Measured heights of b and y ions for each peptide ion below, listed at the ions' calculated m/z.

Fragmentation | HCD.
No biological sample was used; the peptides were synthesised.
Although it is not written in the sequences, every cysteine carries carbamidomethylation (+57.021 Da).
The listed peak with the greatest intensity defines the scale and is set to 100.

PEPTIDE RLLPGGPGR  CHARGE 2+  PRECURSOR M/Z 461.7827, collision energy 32
175.119 45 y1+
232.140 1 y2+
270.192 11 b2+
270.648 18 y6++
297.690 4 b6++
327.190 4 y7++
329.193 6 y3+
374.727 1 b8++
383.277 56 b3+
386.215 7 y4+
443.236 10 y5+
480.329 2 b4+
537.351 15 b5+
540.289 100 y6+
594.372 74 b6+
653.373 45 y7+
748.446 26 b8+
766.457 73 y8+

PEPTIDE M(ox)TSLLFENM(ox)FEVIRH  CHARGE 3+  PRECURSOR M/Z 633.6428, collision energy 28
156.077 61 y1+
249.090 100 b2+
262.669 5 y4++
312.178 45 y2+
327.190 4 y5++
336.122 15 b3+
400.724 11 y6++
425.262 39 y3+
449.206 12 b4+
474.242 14 y7++
524.330 45 y4+
531.263 32 y8++
562.291 12 b5+
595.785 30 y9++
653.373 48 y5+
669.319 99 y10++
709.359 5 b6+
725.861 65 y11++
782.403 27 y12++
800.441 42 y6+
825.919 60 y13++
838.401 4 b7+
872.426 3 b14++
876.443 12 y14++
947.477 6 y7+
952.444 5 b8+
1061.520 10 y8+
1099.480 3 b9+
1190.562 7 y9+
1337.631 6 y10+
1450.715 1 y11+

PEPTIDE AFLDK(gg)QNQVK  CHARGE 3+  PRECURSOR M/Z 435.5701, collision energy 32
147.113 81 y1+
219.113 74 b2+
246.181 51 y2+
332.197 5 b3+
374.240 20 y3+
429.743 31 y6++
487.257 35 y7++
488.283 100 y4+
543.799 34 y8++
616.341 89 y5+
617.333 30 y9++
858.479 39 y6+
973.506 82 y7+
1086.590 4 y8+

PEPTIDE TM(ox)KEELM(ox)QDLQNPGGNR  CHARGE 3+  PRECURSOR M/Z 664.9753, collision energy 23
175.119 2 y1+
249.090 9 b2+
250.632 25 y5++
307.654 9 y6++
346.183 4 y3+
371.683 9 y7++
377.185 2 b3+
403.205 9 y4+
428.225 4 y8++
448.199 5 b7++
500.258 100 y5+
506.228 4 b4+
512.228 5 b8++
549.768 4 y10++
569.741 45 b9++
614.300 64 y6+
623.286 7 y11++
626.283 20 b10++
635.271 11 b5+
679.828 2 y12++
690.313 21 b11++
742.359 46 y7+
744.349 4 y13++
747.334 27 b12++
748.355 16 b6+
855.443 14 y8+
872.918 5 y15++
895.390 7 b7+
970.470 9 y9+
1023.449 4 b8+
1098.529 5 y10+
1138.475 7 b9+
1251.560 7 b10+
1379.618 4 b11+
1493.661 4 b12+

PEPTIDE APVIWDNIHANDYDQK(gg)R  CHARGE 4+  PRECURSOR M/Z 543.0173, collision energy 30
169.097 54 b2+
175.119 15 y1+
268.166 37 b3+
330.675 7 y4++
381.250 13 b4+
412.206 12 y5++
417.257 23 y2+
523.775 4 b9++
545.315 36 y3+
596.940 14 y13+++
616.315 6 b11++
630.789 22 y9++
634.634 6 y14+++
660.342 42 y4+
673.828 30 b12++
687.331 8 y10++
700.008 4 y16+++
744.353 16 y11++
796.399 5 b7+
801.866 46 y12++
823.406 6 y5+
894.906 100 y13++
938.433 5 y6+
951.448 8 y14++
1052.476 8 y7+
1123.513 9 y8+

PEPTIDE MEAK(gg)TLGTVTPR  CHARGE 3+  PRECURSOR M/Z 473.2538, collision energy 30
175.119 8 y1+
236.648 2 y4++
261.090 34 b2+
272.172 22 y2+
287.171 3 y5++
332.127 6 b3+
373.219 48 y3+
394.702 2 b6++
472.288 38 y4+
543.817 5 y9++
573.336 28 y5+
579.336 7 y10++
630.357 100 y6+
643.857 2 y11++
675.313 6 b5+
743.441 20 y7+
788.397 2 b6+
844.489 24 y8+